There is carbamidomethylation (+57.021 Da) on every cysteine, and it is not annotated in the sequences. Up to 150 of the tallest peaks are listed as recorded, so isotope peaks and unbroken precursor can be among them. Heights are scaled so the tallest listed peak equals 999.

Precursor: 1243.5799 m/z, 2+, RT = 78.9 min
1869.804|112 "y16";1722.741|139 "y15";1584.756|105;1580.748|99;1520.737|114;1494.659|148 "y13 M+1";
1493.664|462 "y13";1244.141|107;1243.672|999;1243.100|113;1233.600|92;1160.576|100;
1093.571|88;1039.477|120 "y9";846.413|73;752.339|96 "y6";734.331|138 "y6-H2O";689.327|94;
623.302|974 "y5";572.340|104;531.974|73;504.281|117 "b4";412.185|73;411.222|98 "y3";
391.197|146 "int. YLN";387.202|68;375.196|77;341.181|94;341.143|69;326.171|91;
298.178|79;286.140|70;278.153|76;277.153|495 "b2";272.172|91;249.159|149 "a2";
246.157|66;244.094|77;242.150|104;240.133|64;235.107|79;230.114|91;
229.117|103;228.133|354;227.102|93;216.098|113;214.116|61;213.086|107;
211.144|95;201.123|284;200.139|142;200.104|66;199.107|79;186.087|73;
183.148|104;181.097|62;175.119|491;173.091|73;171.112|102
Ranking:
* IYLNLFDNPLEDDTAEPDYTK (90%)
Mods: none; Formula: C112H164N24O40; Monoisotopic mass: 2485.1537 Da; Error: -3.4 ppm; Backbone bonds with an ion: 9 of 20; From protein: Uncharacterized protein (PHATRDRAFT_21420, B7G2T3); Location: 602-622; Observed mass: 2485.145 Da; Order taken from the database: I1-Y2, L3-N4, D7-N8, P9-D12, D13-A15, P17-D18, Y19-K21

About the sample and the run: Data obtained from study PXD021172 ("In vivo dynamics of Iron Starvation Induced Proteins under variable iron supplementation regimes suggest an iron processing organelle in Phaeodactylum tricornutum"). Taxonomy: Phaeodactylum tricornutum. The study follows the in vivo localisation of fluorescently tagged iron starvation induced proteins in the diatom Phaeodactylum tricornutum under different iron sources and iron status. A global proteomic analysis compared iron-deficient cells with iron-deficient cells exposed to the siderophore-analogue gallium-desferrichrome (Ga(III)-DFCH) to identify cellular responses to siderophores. Sample conditions: material: cells. The digesting enzyme was trypsin. Analysis was carried out on Q Exactive Plus.